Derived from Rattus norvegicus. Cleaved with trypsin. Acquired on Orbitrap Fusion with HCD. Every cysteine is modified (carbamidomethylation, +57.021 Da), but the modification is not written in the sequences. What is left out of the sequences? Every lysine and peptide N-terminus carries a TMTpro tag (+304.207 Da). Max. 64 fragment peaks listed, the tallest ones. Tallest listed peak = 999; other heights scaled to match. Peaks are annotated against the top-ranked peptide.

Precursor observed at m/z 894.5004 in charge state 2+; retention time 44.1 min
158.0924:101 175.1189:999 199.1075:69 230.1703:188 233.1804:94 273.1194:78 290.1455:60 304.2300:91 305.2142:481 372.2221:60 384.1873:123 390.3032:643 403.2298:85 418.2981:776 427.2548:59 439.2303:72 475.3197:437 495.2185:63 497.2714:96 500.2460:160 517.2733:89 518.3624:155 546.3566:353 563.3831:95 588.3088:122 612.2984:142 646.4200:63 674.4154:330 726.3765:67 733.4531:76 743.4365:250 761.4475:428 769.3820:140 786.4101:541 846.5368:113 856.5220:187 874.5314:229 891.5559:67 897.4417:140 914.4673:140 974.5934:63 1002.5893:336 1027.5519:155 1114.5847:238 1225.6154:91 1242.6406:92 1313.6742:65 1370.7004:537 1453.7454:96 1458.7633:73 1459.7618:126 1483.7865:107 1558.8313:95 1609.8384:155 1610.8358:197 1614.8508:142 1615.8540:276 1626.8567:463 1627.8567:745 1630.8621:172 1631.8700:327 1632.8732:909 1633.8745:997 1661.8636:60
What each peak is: y1 = 175.1189, y2 = 290.1455, y3 = 403.2298, y4 = 517.2733, y5 = 588.3088, y7 = 786.4101, y8 = 914.4673, y9 = 1027.5519, y10 = 1114.5847, y11 = 1242.6406, y12 = 1313.6742, y13 = 1370.7004, b1 = 418.2981, b2 = 475.3197, b3 = 546.3566, b4 = 674.4154, b5 = 761.4475, b6 = 874.5314, b7 = 1002.5893, y1-NH3 = 158.0924, y2-NH3 = 273.1194, y4-NH3 = 500.2460, y7-NH3 = 769.3820, y8-NH3 = 897.4417, y11-NH3 = 1225.6154, b5-H2O = 743.4365, b6-H2O = 856.5220, a1 = 390.3032, a3 = 518.3624, a4 = 646.4200, a5 = 733.4531, a6 = 846.5368, a7 = 974.5934, int(PT) = 199.1075, int(PTAN) = 384.1873, int(PTANL) = 497.2714, int(PTANLD) = 612.2984, cleaved tag = 305.2142
Matches:
1) LGAQSIQPTANLDR, probability 99%
Calculated monoisotopic mass: 1786.9862 Da
Backbone bonds with an ion: 12 of 13
Protein's organism: Rattus norvegicus
Precursor neutral mass: 1786.986 Da
Order taken from the database: P8-T9